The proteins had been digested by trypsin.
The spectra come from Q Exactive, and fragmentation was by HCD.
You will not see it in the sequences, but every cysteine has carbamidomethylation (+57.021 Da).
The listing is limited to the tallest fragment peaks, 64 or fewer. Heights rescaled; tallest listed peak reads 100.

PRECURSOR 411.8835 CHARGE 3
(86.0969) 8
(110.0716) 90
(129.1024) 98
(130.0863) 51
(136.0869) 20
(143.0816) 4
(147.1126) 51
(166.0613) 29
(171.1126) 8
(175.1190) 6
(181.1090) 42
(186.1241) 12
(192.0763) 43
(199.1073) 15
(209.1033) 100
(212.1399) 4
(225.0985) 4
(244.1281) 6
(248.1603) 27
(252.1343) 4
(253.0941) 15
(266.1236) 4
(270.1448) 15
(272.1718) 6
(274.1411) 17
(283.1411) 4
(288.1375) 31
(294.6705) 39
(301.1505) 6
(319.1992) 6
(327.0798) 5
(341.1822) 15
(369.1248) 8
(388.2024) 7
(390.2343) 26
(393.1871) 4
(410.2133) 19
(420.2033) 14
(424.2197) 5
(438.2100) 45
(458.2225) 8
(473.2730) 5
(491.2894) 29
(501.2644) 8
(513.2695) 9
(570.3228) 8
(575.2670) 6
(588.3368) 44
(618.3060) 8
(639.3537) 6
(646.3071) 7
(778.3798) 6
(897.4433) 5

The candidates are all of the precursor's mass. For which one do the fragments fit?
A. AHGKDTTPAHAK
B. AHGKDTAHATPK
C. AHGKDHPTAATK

C, sequence AHGKDHPTAATK. Matched b and y ions per candidate: 4 for A, 4 for B and 12 for C.

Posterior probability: 99%
What each peak is:
y1 +K	147.1126
y2 +T	248.1603
y3 +A	319.1992
y4 +A	390.2343
y5 +T	491.2894
y6 +P	588.3368
y6^2+	294.6705
y10^2+	513.2695
y11^3+ +H	388.2024
b2 +AH	209.1033
b3 +G	266.1236
b6 +KDH	646.3071
b9^2+ +PTA	458.2225
y1-H2O	129.1024
y1-NH3	130.0863
y5-H2O	473.2730
y6-H2O	570.3228
b9-H2O	897.4433
a2	181.1090
a6	618.3060
AA internal	143.0816
PT-CO internal	171.1126
GK internal	186.1241
PT internal	199.1073
DH-CO internal	225.0985
KD internal	244.1281
PTA-H2O internal	252.1343
DH internal	253.0941
PTA internal	270.1448
GKD internal	301.1505
PTAA internal	341.1822
HGKD internal	438.2100
Imm-H	110.0716